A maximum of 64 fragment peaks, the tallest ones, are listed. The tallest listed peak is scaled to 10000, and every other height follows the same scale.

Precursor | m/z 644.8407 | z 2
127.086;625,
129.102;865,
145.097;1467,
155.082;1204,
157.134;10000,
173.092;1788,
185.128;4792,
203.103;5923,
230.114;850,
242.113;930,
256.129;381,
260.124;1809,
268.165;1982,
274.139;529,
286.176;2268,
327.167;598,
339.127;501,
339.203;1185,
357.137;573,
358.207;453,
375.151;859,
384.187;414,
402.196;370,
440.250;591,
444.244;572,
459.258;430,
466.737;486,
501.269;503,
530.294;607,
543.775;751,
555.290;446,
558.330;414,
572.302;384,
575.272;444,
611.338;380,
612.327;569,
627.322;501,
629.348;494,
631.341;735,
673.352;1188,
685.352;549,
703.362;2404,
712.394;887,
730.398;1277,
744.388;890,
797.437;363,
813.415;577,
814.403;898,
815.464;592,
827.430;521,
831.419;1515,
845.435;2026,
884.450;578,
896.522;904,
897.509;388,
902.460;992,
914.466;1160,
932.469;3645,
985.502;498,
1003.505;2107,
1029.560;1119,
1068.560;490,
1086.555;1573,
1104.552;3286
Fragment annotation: y2 +PS 203.10; y3 +G 260.12; y4 +D 375.15; y6 +TV 575.27; y7 +K 703.36; y8 +Q 831.42; y9 +T 932.47; y9^2 466.74; y10 +A 1003.51; y11 +T 1104.55; b2 +AI 185.13; b3 +T 286.18; b8 815.46; b10 +VD 1029.56; y3-18 242.11; y4-18 357.14; y7-18 685.35; y8-18 813.42; y9-18 914.47; y10-18 985.50; y11-18^2 543.78; b3-18 268.17; b4-18 339.20; b5-18 440.25; b9-18 896.52; b9-17 897.51; b11-18 1068.56; a2 157.13; internal GP-28 127.09; internal TA-28 145.10; internal GP 155.08; internal TA 173.09; internal TQ 230.11; internal TAT-18 256.13; internal TAT 274.14; internal TQK 358.21; internal TATQ 402.20; internal KTVD 444.24; internal TQKT 459.26
Plausible peptides:
  AITATQKTVDGPS	confident, 99%
Modified residues: none | Chemical formula: C54H93N15O21 | Precursor mass error: -0.2 ppm | Intensity explained: 76% | Bond coverage: 10 of 12 | From protein: Glyceraldehyde-3-phosphate dehydrogenase (GAPDH, P04406) | Position in protein: 180-192 | Precursor neutral mass: 1287.667 Da | Order not fixed by the main ion series: A1-I2, P12-S13

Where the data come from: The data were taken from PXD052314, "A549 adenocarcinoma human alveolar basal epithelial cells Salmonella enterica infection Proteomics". Organisms in this study: Escherichia coli and Homo sapiens. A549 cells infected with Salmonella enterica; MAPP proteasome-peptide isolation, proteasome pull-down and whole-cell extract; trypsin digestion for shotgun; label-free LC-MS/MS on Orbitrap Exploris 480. The sample: strain: A549; material: cells. A protease was not used on the sample before the peptides were measured. Peptides were fragmented with HCD and the spectra were recorded on Orbitrap Exploris 480.